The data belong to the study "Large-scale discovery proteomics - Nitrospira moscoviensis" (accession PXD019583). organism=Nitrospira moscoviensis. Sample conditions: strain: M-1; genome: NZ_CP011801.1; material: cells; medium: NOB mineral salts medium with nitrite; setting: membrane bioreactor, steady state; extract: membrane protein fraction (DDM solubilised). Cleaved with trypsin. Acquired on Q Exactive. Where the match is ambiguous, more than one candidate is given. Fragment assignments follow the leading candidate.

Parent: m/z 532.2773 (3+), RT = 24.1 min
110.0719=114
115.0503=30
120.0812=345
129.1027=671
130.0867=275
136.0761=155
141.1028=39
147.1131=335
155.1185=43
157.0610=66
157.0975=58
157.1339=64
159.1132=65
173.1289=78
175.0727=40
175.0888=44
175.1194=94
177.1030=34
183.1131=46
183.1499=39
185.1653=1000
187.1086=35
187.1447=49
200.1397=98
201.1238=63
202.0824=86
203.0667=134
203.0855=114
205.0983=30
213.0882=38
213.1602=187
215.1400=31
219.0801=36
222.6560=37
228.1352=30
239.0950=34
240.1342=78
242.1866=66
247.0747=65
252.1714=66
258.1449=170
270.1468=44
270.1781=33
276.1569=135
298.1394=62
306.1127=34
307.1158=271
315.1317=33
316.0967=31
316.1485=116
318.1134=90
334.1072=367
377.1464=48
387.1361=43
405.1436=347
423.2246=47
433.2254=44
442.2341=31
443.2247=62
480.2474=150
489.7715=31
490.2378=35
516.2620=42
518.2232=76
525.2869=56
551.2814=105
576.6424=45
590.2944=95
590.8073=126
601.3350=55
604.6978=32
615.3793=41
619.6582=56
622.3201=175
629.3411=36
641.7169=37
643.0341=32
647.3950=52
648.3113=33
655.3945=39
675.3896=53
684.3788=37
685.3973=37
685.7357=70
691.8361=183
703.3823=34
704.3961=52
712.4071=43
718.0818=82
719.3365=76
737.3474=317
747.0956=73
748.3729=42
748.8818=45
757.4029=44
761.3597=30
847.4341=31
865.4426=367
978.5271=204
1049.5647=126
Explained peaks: {"147.11": "y1 +K", "276.16": "y2 +E", "423.22": "y3 +F", "480.25": "y4 +G", "551.28": "y5 +A", "622.32": "y6 +A", "737.35": "y7 +D", "865.44": "y8 +K", "433.23": "y8++", "978.53": "y9 +I", "489.77": "y9++", "1049.56": "y10 +A", "525.29": "y10++", "590.81": "y11++ +M", "691.84": "y13++ +SD", "748.37": "y14++ +L", "213.16": "b2 +VL", "129.10": "y1-H2O", "130.09": "y1-NH3", "258.14": "y2-H2O", "719.34": "y7-H2O", "847.43": "y8-H2O", "185.17": "a2", "173.13": "internal LS-CO", "175.07": "internal SD-CO", "175.09": "internal MA-CO", "177.10": "internal GF-CO", "183.11": "internal LS-H2O", "201.12": "internal LS", "203.07": "internal SD", "203.09": "internal MA", "205.10": "internal GF", "219.08": "internal DM-CO", "242.19": "internal IK", "247.07": "internal DM", "298.14": "internal LSD-H2O", "315.13": "internal DAAG", "316.10": "internal SDM-H2O", "316.15": "internal LSD", "318.11": "internal DMA", "334.11": "internal SDM", "405.14": "internal SDMA", "120.08": "imm(F)"}
Peptide candidates: {"VLSDMAIKDAAGFEK": "99%"}
Share of listed intensity explained: 68%
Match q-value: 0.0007
Taxon: Nitrospira moscoviensis
Precursor neutral mass: 1593.810 Da
Residues whose order the peaks leave open: S3-D4